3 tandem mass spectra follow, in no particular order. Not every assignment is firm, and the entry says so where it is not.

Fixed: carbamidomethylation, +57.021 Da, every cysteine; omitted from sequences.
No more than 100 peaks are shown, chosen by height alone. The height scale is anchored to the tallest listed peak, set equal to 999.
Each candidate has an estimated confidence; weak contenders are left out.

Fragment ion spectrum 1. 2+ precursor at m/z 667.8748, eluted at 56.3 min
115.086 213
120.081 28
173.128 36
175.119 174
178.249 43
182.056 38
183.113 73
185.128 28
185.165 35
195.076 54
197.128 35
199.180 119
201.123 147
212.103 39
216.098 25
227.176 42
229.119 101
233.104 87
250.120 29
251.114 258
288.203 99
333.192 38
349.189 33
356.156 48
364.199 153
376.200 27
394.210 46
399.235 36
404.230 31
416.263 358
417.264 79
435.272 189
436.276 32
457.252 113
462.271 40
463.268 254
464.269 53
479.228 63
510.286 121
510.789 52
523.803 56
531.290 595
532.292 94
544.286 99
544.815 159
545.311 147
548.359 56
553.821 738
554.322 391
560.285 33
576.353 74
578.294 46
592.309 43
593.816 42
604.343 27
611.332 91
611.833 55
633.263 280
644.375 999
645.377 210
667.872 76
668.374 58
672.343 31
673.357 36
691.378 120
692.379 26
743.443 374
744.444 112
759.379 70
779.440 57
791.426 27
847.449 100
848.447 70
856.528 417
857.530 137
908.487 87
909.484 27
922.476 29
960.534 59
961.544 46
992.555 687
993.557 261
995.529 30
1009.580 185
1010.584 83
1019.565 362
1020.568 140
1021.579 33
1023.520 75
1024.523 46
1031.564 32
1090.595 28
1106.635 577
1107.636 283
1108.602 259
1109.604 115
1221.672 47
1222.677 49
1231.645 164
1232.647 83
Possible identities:
* LDPH(ox)LVLDQLR (75%)
* something unlisted (25%)
Assignments:
* 175.119 = y1
* 201.123 = a2
* 229.119 = b2
* 251.114 = int. PH(ox)
* 288.203 = y2
* 364.199 = int. PH(ox)L
* 399.235 = y3-NH3
* 416.263 = y3
* 417.264 = y3 iso1
* 463.268 = int. PH(ox)LV
* 464.269 = int. PH(ox)LV iso1
* 479.228 = b4
* 531.290 = y4
* 532.292 = y4 iso1
* 544.815 = y9-H2O 2+
* 545.311 = y9-H2O 2+ iso1
* 553.821 = y9 2+
* 554.322 = y9 2+ iso1
* 576.353 = int. PH(ox)LVL
* 592.309 = b5
* 611.332 = y10 2+
* 611.833 = y10 2+ iso1
* 644.375 = y5
* 645.377 = y5 iso1
* 691.378 = b6
* 692.379 = b6 iso1
* 743.443 = y6
* 744.444 = y6 iso1
* 856.528 = y7
* 857.530 = y7 iso1
* 992.555 = y8-NH3
* 993.557 = y8-NH3 iso1
* 1009.580 = y8
* 1010.584 = y8 iso1
* 1106.635 = y9
* 1107.636 = y9 iso1
* 1221.672 = y10
* 1222.677 = y10 iso1

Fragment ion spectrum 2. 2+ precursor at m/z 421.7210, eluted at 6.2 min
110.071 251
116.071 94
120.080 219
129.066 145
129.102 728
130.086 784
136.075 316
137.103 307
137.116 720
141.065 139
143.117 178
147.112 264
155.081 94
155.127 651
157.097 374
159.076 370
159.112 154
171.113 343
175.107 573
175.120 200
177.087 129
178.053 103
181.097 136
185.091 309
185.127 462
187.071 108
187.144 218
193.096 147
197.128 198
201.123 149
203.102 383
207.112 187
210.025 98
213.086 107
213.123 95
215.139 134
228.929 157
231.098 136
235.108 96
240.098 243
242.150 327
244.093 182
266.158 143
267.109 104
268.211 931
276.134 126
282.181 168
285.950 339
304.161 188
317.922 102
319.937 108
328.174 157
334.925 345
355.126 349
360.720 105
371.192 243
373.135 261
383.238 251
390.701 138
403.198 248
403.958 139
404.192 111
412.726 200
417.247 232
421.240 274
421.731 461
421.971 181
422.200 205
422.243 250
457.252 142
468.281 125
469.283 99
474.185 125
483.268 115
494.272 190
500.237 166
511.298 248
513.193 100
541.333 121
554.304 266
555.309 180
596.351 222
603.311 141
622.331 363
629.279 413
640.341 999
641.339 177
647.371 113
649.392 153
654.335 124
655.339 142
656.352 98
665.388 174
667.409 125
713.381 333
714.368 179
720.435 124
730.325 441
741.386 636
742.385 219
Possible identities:
* TTEQDLK(+8) (99%)
Assignments:
* 137.116 = y1-H2O
* 155.127 = y1
* 175.107 = a2
* 185.091 = b2-H2O
* 203.102 = b2
* 268.211 = y2
* 355.126 = int. EQD-H2O
* 371.192 = y6 2+
* 373.135 = int. EQD
* 383.238 = y3
* 474.185 = int. TEQD
* 494.272 = y4-NH3
* 511.298 = y4
* 622.331 = y5-H2O
* 640.341 = y5
* 641.339 = y5 iso1
* 741.386 = y6
* 742.385 = y6 iso1

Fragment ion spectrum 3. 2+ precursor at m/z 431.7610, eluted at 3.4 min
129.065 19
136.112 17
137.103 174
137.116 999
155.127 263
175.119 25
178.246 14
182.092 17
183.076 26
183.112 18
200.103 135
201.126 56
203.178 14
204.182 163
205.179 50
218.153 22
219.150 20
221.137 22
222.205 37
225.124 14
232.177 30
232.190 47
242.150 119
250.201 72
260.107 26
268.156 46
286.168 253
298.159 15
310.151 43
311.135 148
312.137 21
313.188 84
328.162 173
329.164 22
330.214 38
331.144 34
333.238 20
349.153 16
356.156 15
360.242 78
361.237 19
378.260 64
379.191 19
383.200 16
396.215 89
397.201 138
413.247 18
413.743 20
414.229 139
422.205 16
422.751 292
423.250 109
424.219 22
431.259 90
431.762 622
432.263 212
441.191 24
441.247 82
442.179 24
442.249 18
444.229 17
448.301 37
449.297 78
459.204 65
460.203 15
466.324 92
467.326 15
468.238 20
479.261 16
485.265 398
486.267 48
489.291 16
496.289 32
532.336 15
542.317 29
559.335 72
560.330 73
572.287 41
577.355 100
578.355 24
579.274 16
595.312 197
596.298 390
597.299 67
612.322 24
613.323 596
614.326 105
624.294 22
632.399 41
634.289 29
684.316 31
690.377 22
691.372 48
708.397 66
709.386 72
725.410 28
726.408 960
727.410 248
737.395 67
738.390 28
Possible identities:
* K(+8)LQAQMK(+8) (99%)
Assignments:
* 137.116 = y1-H2O
* 155.127 = y1
* 200.103 = int. QA
* 222.205 = a2
* 232.190 = b2-H2O
* 242.150 = int. LQ
* 250.201 = b2
* 260.107 = int. QM
* 268.156 = y2-H2O
* 286.168 = y2
* 313.188 = int. LQA
* 328.162 = int. QAQ
* 329.164 = int. QAQ iso1
* 331.144 = int. AQM
* 361.237 = b3-NH3
* 378.260 = b3
* 396.215 = y3-H2O
* 397.201 = y3-NH3
* 414.229 = y3
* 431.762 = parent 2+
* 432.263 = parent 2+ iso1
* 441.247 = int. LQAQ
* 442.249 = int. LQAQ iso1
* 449.297 = b4
* 459.204 = int. QAQM
* 460.203 = int. QAQM iso1
* 468.238 = y4-NH3
* 485.265 = y4
* 486.267 = y4 iso1
* 560.330 = b5-NH3
* 577.355 = b5
* 578.355 = b5 iso1
* 596.298 = y5-NH3
* 597.299 = y5-NH3 iso1
* 613.323 = y5
* 614.326 = y5 iso1
* 691.372 = b6-NH3
* 708.397 = b6
* 709.386 = y6-NH3
* 726.408 = y6
* 727.410 = y6 iso1

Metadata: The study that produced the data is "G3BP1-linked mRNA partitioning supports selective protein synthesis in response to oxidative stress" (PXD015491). Organism: Homo sapiens. The study asks how the stress granule nucleator G3BP1 partitions mRNAs and proteins under arsenite-induced oxidative stress in prostate cancer PC-3 cells. For proteomics, APEX proximity labelling compared heavy SILAC cells expressing APEX-G3BP1 with light SILAC cells expressing empty APEX vector, with or without arsenite. Biotinylated proteins were pulled down with streptavidin and the light and heavy samples were mixed per run. Experimental condition: strain: PC-3; material: cells; extract: streptavidin pull-down of APEX-biotinylated proteins; silac mix: light empty-vector APEX control and heavy APEX-G3BP1. Proteolysis: trypsin. Acquisition details: instrument Orbitrap Fusion Lumos, fragmentation HCD.